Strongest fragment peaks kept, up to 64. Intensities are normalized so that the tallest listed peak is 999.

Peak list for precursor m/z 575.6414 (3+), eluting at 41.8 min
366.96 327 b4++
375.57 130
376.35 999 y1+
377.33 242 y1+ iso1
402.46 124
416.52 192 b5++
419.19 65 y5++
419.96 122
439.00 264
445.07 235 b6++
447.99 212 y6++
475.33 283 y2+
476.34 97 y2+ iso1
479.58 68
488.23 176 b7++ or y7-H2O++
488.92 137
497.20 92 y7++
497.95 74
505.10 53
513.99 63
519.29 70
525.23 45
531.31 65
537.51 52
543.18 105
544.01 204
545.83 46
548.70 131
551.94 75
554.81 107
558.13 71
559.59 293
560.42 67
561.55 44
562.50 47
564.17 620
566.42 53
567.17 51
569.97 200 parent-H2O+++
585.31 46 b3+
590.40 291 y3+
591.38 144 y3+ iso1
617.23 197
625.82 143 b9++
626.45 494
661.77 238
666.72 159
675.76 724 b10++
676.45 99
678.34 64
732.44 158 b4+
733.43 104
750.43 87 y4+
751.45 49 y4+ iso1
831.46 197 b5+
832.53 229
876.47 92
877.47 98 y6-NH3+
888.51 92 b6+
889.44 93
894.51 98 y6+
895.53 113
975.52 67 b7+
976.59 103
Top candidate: (+229.16)-IQNM(+15.99)VGSC(+57.02)DVK(+229.16)
P(correct): 99%
Elemental formula: C66[13C]8H127N17[15N]2O23S2
Error: +1.2 ppm
Backbone bonds with an ion: 8 of 10
Source protein: TATA-box-binding protein (TBP, P20226)
Protein's organism: Homo sapiens
Measured neutral mass: 1723.902 Da
Order not fixed by the main ion series: I1-N3

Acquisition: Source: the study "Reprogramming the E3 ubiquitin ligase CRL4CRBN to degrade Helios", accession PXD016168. Sample from Homo sapiens. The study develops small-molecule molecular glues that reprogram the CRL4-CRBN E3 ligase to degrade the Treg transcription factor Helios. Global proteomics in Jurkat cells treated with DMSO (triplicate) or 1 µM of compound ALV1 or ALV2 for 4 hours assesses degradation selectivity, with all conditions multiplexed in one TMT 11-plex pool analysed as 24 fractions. The sample: run type: fraction series; strain: Jurkat; material: cells; health: T-cell acute lymphoblastic leukemia cell line; time: 4 hours; tmt channels: vehicle (DMSO) x3, ALV1 1 µM, ALV2 1 µM; fraction: 9. Cleaved with trypsin. Instrument used: Orbitrap Fusion Lumos. Fragmentation used: CID. The fragment scans are low resolution (about ±0.5 m/z).